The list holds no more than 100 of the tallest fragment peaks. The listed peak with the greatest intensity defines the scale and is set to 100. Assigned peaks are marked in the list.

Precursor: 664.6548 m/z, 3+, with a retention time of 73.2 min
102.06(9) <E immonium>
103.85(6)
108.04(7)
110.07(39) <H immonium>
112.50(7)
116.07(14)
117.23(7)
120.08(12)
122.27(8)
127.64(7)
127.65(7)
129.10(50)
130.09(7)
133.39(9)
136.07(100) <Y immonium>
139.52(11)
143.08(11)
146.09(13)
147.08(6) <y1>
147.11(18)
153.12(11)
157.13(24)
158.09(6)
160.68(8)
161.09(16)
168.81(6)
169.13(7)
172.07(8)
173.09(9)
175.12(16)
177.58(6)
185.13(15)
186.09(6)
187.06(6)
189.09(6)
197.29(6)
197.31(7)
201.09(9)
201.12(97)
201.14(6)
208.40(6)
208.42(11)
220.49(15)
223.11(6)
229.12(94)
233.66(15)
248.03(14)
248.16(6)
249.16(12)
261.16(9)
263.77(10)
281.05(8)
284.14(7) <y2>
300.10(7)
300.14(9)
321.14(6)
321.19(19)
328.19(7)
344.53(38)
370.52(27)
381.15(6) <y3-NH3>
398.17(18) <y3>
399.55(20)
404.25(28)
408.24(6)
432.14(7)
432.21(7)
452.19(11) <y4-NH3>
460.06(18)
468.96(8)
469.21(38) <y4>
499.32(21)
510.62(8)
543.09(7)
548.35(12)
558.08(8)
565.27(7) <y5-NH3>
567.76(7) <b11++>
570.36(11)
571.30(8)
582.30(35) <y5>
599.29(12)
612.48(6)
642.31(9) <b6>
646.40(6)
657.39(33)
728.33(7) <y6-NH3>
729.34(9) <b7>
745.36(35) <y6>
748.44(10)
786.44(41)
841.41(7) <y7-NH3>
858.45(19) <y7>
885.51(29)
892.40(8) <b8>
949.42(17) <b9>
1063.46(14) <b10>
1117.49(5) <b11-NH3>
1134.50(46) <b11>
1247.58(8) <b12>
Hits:
* KPTDAESYGNAIYIANHQ: 99%
PTMs: none | Precursor mass error: +2.1 ppm | Explained intensity: 30% | Backbone bonds with an ion: 12 of 17 | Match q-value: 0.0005 | Precursor neutral mass: 1990.943 Da | Cleavage: one end was not made by the enzyme

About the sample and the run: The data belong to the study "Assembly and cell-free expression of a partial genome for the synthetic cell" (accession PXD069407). PURE reactions (37 °C, 16 h) digested overnight with trypsin in ammonium bicarbonate; nano-LC C18 (50 cm, 105 min gradient) on Q Exactive Plus, data-dependent top-10 HCD. Recorded for this sample: material: cell-free expression reaction (PURE system); time: 16 h at 37 °C; extract: tryptic digest. The protease here was trypsin.